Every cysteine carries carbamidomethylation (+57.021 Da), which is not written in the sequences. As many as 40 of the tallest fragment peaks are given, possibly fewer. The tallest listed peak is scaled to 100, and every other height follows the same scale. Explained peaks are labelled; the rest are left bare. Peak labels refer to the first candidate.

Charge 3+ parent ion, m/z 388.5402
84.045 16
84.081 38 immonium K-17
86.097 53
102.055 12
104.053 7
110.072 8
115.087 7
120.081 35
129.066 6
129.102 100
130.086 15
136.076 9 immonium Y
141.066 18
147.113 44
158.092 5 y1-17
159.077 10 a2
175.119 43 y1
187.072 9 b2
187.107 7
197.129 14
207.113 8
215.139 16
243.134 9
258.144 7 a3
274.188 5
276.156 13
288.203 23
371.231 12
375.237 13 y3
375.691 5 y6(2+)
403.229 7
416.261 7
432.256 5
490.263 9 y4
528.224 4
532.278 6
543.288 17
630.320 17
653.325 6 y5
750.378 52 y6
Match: ADVKPYDVTR (99%)
Elemental formula: C51H82N14O17 | Monoisotopic mass: 1162.5982 Da | Explained intensity: 30% | Cleavages seen: 6 of 9 | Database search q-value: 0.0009 | Residues whose order the peaks leave open: A1-D2, V3-K4, V8-T9

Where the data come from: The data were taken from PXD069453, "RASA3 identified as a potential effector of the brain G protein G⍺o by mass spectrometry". The sample under study is from Mus musculus. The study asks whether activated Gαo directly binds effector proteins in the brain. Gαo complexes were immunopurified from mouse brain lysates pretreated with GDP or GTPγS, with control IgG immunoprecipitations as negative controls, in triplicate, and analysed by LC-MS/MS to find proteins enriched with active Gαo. Conditions of this sample: material: whole brain lysate immunoprecipitate; treatment: anti-Gαo IP, GDP; dose: 100 µM nucleotide; extract: gel plug in-gel tryptic digest. The proteins were cleaved with trypsin. Instrument of acquisition: Q Exactive Plus.